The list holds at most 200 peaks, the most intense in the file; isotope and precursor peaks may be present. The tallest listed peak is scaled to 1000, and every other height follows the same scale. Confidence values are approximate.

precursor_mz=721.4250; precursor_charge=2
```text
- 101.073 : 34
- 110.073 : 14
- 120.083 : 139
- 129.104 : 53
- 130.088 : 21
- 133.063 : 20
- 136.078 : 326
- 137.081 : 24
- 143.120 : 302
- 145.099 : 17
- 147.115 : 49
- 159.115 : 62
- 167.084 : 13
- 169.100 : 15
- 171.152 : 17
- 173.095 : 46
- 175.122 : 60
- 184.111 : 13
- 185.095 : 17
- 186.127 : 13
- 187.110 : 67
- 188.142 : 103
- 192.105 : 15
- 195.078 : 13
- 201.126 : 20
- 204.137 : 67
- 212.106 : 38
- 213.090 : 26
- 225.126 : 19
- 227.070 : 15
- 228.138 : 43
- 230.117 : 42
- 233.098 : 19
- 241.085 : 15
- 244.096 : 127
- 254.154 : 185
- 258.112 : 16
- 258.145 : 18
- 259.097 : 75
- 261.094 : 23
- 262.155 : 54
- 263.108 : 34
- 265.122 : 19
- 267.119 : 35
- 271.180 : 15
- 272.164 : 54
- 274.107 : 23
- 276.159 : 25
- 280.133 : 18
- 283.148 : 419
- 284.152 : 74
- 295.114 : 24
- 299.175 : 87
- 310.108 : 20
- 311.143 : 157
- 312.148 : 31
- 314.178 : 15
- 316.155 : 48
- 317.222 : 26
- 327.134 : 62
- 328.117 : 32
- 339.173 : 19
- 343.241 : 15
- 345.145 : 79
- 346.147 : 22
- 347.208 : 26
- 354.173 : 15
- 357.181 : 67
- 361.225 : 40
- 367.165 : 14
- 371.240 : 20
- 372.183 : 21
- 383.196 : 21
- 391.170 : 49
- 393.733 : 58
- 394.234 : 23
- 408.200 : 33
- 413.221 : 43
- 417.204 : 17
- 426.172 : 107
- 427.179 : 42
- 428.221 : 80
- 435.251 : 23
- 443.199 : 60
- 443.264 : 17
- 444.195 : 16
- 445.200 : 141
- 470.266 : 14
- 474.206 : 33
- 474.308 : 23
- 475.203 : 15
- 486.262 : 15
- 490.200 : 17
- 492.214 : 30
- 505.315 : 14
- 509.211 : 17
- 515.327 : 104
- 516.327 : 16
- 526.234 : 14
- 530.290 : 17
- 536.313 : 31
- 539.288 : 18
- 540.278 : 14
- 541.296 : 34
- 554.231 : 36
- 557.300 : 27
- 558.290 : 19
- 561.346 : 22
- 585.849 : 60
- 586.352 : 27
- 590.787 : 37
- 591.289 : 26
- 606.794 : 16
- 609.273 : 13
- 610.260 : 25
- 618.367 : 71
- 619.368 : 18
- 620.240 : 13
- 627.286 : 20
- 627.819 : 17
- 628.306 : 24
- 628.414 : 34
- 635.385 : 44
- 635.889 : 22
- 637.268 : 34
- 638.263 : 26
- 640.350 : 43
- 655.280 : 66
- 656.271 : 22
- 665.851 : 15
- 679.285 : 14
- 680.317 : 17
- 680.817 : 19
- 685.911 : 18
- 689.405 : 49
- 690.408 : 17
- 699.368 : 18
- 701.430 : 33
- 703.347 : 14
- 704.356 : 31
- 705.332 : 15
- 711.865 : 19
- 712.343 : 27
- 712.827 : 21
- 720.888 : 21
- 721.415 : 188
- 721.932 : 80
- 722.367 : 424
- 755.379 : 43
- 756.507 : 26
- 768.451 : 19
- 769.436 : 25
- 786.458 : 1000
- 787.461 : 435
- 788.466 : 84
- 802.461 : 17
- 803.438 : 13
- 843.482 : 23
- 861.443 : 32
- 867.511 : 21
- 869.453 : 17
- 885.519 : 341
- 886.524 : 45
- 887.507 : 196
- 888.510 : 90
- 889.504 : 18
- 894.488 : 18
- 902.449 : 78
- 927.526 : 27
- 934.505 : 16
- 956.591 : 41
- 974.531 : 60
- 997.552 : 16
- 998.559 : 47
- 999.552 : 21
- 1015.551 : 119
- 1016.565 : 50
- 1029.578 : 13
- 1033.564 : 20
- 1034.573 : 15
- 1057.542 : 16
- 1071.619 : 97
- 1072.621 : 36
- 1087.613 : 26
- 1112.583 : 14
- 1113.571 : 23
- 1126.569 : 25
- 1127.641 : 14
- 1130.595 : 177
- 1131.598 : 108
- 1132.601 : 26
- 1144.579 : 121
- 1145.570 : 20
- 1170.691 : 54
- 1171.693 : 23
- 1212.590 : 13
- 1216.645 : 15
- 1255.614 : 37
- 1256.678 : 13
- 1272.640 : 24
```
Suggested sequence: ATVVDAEKLPTLGK
Reliability: 90%
Mods: none
Calculated mass: 1440.8188 Da
Mass error: +11.5 ppm
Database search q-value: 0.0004
Precursor neutral mass: 1440.835 Da
Stretches of unproven order: P10-T11
Ions assigned:
| m/z | ion |
|---|---|
| 147.115 | y1 |
| 204.137 | y2 |
| 317.222 | y3 |
| 515.327 | y5 |
| 628.414 | y6 |
| 756.507 | y7 |
| 956.591 | y9 |
| 1071.619 | y10 |
| 536.313 | y10²⁺ |
| 1170.691 | y11 |
| 585.849 | y11²⁺ |
| 635.385 | y12²⁺ |
| 685.911 | y13²⁺ |
| 173.095 | b2 |
| 272.164 | b3 |
| 486.262 | b5 |
| 557.300 | b6 |
| 927.526 | b9 |
| 129.104 | y1-H2O |
| 130.088 | y1-NH3 |
| 186.127 | y2-H2O |
| 187.110 | y2-NH3 |
| 254.154 | b3-H2O |
| 539.288 | b6-H2O |
| 145.099 | a2 |
| 516.327 | y5 M+1 |
| 586.352 | y11²⁺ M+1 |
| 635.889 | y12²⁺ M+1 |
| 1072.621 | y10 M+1 |
| 1171.693 | y11 M+1 |
Probably co-isolated: YFDQTPAGSIVSR [z=2] - y1 175.122, y2 262.155, b2 311.143, y3 361.225, b3 426.172, y4 474.308, b4 554.231, y5 561.346, y6 618.367, b5 655.280, y7 689.405, y8 786.458, y9 887.507, y11 1130.595

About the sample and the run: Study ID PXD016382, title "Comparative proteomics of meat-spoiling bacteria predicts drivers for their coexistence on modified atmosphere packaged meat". Cells lysed in 8 M urea by bead beating, reduced (DTT), alkylated (chloroacetamide), trypsin digested, desalted; nanoLC C18 50 min gradient on Q Exactive HF-X, DDA, HCD, positive mode, label-free quantification. Protein digestion was performed with trypsin. Mass spectrometer: Q Exactive HF-X. Fragmentation method: HCD.